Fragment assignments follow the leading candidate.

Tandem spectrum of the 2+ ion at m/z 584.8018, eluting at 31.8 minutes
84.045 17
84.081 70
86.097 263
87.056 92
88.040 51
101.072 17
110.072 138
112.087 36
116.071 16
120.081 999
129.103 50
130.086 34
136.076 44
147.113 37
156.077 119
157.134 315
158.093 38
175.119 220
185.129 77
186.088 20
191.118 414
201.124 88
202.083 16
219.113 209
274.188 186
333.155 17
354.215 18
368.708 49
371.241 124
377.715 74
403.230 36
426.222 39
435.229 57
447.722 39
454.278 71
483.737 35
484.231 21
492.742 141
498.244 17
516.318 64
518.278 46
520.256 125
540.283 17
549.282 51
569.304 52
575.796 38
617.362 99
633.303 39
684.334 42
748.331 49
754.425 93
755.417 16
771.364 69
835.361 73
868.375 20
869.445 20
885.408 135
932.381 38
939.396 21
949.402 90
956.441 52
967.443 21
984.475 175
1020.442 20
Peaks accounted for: 175.119 is y1 +R; 274.188 is y2 +V; 403.230 is y3 +E; 516.318 is y4 +L; 617.362 is y5 +T; 754.425 is y6 +H; 377.715 is y6^2; 869.445 is y7 +D; 435.229 is y7^2; 984.475 is y8 +D; 492.742 is y8^2; 549.282 is y9^2 +L; 185.129 is b2 +AL; 158.093 is y1-NH3; 368.708 is y6-H2O^2; 426.222 is y7-H2O^2; 967.443 is y8-NH3; 483.737 is y8-H2O^2; 484.231 is y8-NH3^2; 540.283 is y9-H2O^2; 157.134 is a2; 575.796 is prec-H2O^2; 84.045 is imm(E-H2O); 86.097 is imm(L/I); 88.040 is imm(D); 110.072 is imm(H); 112.087 is imm(R-NH3)
Call: ALDDHTLEVR - very high, 99%
Mods: none
Elemental formula: C49H81N15O18
Calculated monoisotopic mass: 1167.5884 Da
Error: +0.6 ppm
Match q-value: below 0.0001
Observed mass: 1167.589 Da
Order taken from the database: none
Looks chimeric with: FANSDDM(ox)PVR [z=2] - 219.113 is b2; 333.155 is b3; 371.241 is y3; 518.278 is y4; 633.303 is y5; 748.331 is y6; 835.361 is y7; 949.402 is y8; 1020.442 is y9

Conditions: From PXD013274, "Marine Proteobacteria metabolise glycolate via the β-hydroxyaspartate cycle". Species: Paracoccus denitrificans PD1222. Sample conditions: strain: PD1222; material: cells; time: mid-exponential phase; extract: SDS lysate, tryptic peptides (SP3). The digestion used trypsin. Which instrument? Q Exactive.